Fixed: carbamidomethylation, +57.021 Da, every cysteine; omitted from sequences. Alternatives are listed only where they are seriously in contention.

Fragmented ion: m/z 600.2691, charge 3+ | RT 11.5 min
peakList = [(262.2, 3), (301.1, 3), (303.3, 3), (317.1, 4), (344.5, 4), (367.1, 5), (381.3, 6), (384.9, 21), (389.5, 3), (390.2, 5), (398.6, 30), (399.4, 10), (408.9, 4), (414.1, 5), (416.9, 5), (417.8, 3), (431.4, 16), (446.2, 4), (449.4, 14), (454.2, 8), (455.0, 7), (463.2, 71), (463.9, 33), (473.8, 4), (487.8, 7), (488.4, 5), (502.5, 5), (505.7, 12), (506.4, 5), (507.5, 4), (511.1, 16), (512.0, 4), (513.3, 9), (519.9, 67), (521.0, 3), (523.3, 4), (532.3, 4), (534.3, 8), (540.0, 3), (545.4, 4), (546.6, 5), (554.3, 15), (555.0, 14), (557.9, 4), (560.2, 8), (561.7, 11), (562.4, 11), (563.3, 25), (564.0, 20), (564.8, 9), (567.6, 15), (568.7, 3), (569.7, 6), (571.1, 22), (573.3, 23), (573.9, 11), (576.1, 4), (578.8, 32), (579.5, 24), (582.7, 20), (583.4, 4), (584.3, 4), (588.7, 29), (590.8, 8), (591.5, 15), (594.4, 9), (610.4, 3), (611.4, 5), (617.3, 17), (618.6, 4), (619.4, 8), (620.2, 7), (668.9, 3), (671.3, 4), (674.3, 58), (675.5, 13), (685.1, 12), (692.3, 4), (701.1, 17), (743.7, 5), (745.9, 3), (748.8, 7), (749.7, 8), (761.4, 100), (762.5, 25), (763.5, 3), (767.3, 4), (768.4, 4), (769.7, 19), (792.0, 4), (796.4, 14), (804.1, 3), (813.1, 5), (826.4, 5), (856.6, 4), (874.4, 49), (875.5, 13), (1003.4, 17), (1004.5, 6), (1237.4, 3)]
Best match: M(+15.99)NHYPHELSGGEQQR, probability 99%
Calculated monoisotopic mass: 1797.7853 Da | Intensity explained: 53% | Cleavages seen: 13 of 14 | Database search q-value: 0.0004 | Organism: Acetobacterium wieringae | Observed mass: 1797.785 Da | Order not shown by the fragments: Q14-R15
Fragment matches: 262.2 b2 | 398.6 b6++ | 431.4 y3 | 463.2 b7++ | 513.3 y13+++ | 519.9 b8++ | 554.3 b9-H2O++ | 560.2 y4 | 563.3 b9++ | 571.1 y10++ | 594.4 prec-H2O+++ | 617.3 y5 | 619.4 y11++ | 674.3 y6 | 675.5 y6 M+1 | 685.1 b12++ | 701.1 y12++ | 748.8 b13++ | 761.4 y7 | 762.5 y7 M+1 | 769.7 y13++ | 796.4 b6 | 826.4 y14++ | 874.4 y8 | 875.5 y8 M+1 | 1003.4 y9 | 1004.5 y9 M+1

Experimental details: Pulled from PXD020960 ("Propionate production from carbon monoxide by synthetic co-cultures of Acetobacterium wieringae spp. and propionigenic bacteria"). Species listed for the study: Acetobacterium wieringae and Anaerotignum neopropionicum DSM 3847. Cell pellets lysed in SDS buffer with sonication; 60 µg protein run shortly on SDS-PAGE, lane cut into four slices, reduced, alkylated, in-gel trypsin digested, C18 cleanup; nanoLC C18 reversed phase, LTQ-Orbitrap XL positive mode, data-dependent CID MS/MS, label-free quantitation. Sample conditions: strain: Acetobacterium wieringae strain JM + Anaerotignum neopropionicum DSM 3847; material: cell pellet; treatment: carbon monoxide with 20 mM acetate; medium: basal medium with 1 mM formate, 0.1 g/L yeast extract, 20 mM acetate, CO/N2/CO2 (50:30:20) headspace; time: day 4; extract: SDS lysate, in-gel trypsin digest; fraction: gel slice 2. The proteins were cleaved with trypsin. MS2 fragmentation method: CID. Expect fragment mass errors of up to 0.5 m/z.